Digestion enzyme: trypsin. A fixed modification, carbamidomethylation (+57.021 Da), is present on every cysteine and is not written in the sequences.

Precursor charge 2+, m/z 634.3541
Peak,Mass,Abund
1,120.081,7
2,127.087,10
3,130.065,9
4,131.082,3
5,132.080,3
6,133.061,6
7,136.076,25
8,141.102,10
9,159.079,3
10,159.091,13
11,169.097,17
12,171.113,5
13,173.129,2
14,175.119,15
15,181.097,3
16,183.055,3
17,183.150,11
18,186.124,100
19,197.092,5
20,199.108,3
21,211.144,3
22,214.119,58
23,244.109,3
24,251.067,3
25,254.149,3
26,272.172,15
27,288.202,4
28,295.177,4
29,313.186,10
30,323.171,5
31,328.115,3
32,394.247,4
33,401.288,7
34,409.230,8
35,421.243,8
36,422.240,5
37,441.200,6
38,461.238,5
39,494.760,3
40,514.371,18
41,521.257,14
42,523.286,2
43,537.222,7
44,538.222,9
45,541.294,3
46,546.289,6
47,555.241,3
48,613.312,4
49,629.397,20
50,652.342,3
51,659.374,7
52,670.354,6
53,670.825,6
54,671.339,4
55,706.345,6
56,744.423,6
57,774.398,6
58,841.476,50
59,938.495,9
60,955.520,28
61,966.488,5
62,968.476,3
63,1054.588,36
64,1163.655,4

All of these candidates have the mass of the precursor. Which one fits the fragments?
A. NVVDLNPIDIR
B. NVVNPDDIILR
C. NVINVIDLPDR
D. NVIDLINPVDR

B; NVVNPDDIILR. Matches (b and y ions) = 7 for A, 12 for B, 3 for C and 3 for D.

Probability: 0.99
Annotated peaks:
ion	m/z
y1	175.119
y2	288.202
y3	401.288
y4	514.371
y5	629.397
y6	744.423
y7	841.476
y7 2+	421.243
y8	955.520
y9	1054.588
b2	214.119
b3	313.186
y8-NH3	938.495
b2-NH3	197.092
b3-H2O	295.177
a2	186.124
internal-PDD	328.115
internal-PDDI	441.200